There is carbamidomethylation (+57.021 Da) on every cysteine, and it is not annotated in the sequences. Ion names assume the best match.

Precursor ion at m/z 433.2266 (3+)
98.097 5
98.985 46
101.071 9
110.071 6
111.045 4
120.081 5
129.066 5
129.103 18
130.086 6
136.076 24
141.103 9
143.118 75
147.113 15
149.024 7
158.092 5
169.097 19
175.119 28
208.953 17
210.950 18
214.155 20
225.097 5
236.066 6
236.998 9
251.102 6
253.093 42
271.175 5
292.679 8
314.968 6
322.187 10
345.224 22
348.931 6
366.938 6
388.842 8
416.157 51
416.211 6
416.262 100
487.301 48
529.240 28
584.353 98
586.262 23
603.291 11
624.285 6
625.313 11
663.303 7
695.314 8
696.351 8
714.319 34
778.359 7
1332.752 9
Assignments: 101.071 = immonium Q; 110.071 = immonium H; 129.066 = int. AG; 136.076 = immonium Y; 141.103 = int. PA-CO; 158.092 = y1-NH3; 169.097 = int. PA; 175.119 = y1; 225.097 = a2; 253.093 = b2; 271.175 = y2-NH3; 292.679 = y6++; 345.224 = y3; 416.157 = b3; 416.262 = y4; 487.301 = y5; 529.240 = b4; 584.353 = y6; 586.262 = b5; 714.319 = b6
Best hit: DHYLGQPAAGIR
Assignment confidence: almost certain
Lower-ranked matches: none found
Mods: none | Mass error: +0.4 ppm | Share of listed intensity explained: 61% | Bonds covered: 9 of 11 | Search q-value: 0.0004 | Protein match: Uncharacterized protein (GSPATT00005344001, A0BPX6) | Location: 216-227 | Observed mass: 1296.658 Da

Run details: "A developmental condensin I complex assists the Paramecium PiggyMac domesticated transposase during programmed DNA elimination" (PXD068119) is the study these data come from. Taxonomy: Paramecium tetraurelia. Cleavage enzyme: trypsin. These spectra were measured on timsTOF Pro 2.